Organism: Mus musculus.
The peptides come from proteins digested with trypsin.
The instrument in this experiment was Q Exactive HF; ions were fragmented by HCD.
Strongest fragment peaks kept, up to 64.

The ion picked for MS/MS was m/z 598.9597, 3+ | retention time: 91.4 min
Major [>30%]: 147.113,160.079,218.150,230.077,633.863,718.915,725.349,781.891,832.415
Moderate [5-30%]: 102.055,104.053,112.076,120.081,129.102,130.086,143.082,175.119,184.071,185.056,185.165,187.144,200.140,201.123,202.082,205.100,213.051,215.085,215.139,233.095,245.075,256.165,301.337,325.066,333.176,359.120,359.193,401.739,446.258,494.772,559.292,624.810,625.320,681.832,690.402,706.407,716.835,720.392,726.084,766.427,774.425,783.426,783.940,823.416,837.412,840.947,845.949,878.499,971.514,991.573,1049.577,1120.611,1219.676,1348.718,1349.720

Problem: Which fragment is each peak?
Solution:
ion	m/z
immonium E	102.055
immonium M	104.053
y1	175.119
a2	205.100
b2-H2O	215.085
b2	233.095
y6(2+)	401.739
y8(2+)	494.772
y9(2+)	559.292
y10(2+)	624.810
y11(2+)	681.832
y12-NH3(2+)	716.835
y12(2+)	725.349
y13(2+)	781.891
y14-H2O(2+)	823.416
y14(2+)	832.415
y8-NH3	971.514

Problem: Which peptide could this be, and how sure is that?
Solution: MTISNMEADMNRLLR
ID confidence: firm, 99%

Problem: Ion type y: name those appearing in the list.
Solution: y1, y6, y8, y9, y10, y11, y12, y13 and y14.

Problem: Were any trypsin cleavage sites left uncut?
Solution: 1: after R12.